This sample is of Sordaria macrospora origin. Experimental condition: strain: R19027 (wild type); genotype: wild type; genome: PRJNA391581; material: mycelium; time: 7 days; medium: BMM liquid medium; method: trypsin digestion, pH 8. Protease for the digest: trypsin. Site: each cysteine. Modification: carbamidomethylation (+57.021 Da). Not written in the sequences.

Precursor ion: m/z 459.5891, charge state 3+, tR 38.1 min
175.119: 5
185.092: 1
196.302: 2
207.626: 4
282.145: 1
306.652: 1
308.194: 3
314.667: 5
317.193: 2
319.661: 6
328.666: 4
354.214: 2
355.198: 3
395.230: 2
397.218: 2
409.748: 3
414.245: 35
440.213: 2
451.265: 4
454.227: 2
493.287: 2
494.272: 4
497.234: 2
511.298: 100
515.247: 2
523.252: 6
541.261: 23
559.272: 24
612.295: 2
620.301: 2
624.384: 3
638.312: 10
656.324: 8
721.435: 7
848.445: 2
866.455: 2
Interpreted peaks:
- 175.119: y1 +R
- 317.193: y3 +AA
- 414.245: y4 +P
- 207.626: y4++
- 511.298: y5 +P
- 624.384: y6 +L
- 721.435: y7 +P
- 409.748: y8++ +P
- 185.092: b2 +SP
- 559.272: b6
- 656.324: b7 +P
- 866.455: b9 +PL
- 397.218: y4-NH3
- 494.272: y5-NH3
- 451.265: y9-H2O++
- 440.213: b5-H2O
- 541.261: b6-H2O
- 638.312: b7-H2O
- 848.445: b9-H2O
- 308.194: internal PPL
Best match: SPTTATPPLPPAAR
Probability correct: 0.99
Molecular formula: C61H101N17O19; Monoisotopic mass: 1375.7460 Da; Error: -0.4 ppm; Share of listed intensity explained: 85%; Bonds covered: 8 of 13; Source protein: EDE1 protein (SMACR_08160, A0A8S8ZCT8); Residues: 255-268; Observed mass: 1375.745 Da; Order not fixed by the main ion series: S1-P2, T3-T6